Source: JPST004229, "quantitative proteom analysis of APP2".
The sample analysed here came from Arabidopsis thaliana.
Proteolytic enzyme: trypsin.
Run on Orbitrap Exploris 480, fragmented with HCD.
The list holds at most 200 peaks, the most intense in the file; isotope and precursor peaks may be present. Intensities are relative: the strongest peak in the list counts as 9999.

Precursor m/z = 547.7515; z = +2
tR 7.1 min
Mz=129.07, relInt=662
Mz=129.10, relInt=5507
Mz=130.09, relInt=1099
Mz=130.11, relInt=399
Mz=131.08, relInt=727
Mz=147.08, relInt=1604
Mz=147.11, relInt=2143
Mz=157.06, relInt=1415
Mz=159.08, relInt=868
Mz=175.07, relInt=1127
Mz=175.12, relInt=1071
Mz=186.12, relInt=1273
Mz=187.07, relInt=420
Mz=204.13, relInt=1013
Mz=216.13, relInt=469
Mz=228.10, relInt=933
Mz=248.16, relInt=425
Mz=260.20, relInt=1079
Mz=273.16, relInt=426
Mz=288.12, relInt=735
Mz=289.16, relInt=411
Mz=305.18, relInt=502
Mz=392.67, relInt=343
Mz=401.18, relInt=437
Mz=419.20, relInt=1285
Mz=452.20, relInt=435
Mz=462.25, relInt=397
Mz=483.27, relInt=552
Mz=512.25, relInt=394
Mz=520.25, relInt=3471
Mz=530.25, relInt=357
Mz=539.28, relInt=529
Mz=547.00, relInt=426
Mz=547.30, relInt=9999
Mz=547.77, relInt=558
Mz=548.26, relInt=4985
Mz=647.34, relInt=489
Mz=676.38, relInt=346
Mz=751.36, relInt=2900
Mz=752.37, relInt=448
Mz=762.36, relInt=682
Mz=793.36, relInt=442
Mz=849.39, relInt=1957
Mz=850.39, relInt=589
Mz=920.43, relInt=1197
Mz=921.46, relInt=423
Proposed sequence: SSSQQDDSLK [90%]
Formula: C42H71N13O21
Theoretical neutral mass: 1093.4887 Da
Precursor error: -0.3 ppm
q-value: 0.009
Observed mass: 1093.488 Da
Order not shown by the fragments: S3-D6, D7-S8
Assigned peaks: y1-H2O = 129.10 | y1-NH3 = 130.09 | y1-H2O isotope = 130.11 | a2 = 147.08 | y1 = 147.11 | b2-H2O = 157.06 | b2 = 175.07 | y2 = 260.20 | y8-NH3++ = 452.20 | y4 = 462.25 | y8 = 920.43